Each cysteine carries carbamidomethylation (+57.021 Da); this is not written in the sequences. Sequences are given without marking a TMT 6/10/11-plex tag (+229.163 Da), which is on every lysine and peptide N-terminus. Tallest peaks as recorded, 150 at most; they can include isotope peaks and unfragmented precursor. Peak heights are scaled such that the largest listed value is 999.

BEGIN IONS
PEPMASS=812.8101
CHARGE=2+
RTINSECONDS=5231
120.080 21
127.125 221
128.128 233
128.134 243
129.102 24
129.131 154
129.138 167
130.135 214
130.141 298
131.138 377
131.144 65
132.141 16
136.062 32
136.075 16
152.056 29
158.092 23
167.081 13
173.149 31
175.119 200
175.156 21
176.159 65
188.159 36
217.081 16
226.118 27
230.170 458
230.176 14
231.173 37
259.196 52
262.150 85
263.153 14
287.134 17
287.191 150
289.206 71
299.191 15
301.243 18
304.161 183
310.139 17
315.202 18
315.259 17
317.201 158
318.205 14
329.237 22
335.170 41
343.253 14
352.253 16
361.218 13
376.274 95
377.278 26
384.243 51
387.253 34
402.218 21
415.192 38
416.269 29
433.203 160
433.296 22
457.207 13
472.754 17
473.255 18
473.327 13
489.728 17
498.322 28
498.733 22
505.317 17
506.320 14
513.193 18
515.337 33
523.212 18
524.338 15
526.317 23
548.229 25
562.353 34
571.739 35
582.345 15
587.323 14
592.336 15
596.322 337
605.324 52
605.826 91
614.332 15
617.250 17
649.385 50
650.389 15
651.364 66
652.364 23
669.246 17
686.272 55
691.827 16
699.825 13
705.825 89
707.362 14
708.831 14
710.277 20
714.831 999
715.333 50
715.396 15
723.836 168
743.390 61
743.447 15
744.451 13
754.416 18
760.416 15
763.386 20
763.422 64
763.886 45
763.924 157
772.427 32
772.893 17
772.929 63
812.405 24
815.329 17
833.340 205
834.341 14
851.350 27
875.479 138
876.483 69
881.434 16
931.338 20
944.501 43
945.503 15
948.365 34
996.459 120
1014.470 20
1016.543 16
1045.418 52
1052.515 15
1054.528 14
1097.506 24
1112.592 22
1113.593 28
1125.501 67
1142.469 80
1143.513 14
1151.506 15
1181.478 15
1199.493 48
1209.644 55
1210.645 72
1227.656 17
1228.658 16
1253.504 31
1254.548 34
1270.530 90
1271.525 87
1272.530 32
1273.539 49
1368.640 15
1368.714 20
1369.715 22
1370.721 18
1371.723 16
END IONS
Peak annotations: {"230.170": "cleaved tag", "131.138": "reporter ion", "596.322": "b4", "130.141": "reporter ion", "128.134": "reporter ion", "128.128": "reporter ion", "127.125": "reporter ion", "130.135": "reporter ion", "175.119": "y1", "304.161": "y2", "129.138": "reporter ion", "433.203": "y3", "129.131": "reporter ion", "287.191": "b1", "131.144": "reporter ion", "743.390": "b5", "259.196": "a1", "384.243": "b2", "415.192": "y3-H2O", "231.173": "cleaved tag M+1", "548.229": "y4", "158.092": "y1-NH3", "120.080": "imm. F", "617.250": "y5-H3PO4", "310.139": "int PPD", "287.134": "y2-NH3", "132.141": "reporter ion M+1", "715.396": "a5", "457.207": "int PPDF"}
First choice: GPPDFS[Phospho]S[Phospho]DEER (near certain)
Mods: phosphorylation on S6 and phosphorylation on S7
Chemical formula: C59[13C]4H96N15[15N]O30P2
Error: -0.1 ppm
Share of listed intensity explained: 42%
Source protein: Lamina-associated polypeptide 2, isoform alpha (TMPO, P42166)
Protein positions: 61-71
Taxon: Homo sapiens

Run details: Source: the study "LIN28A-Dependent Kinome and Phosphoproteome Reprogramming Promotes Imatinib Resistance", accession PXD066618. Source organism: Homo sapiens. Digestion was done with trypsin. Run on Q Exactive Plus, fragmented with HCD.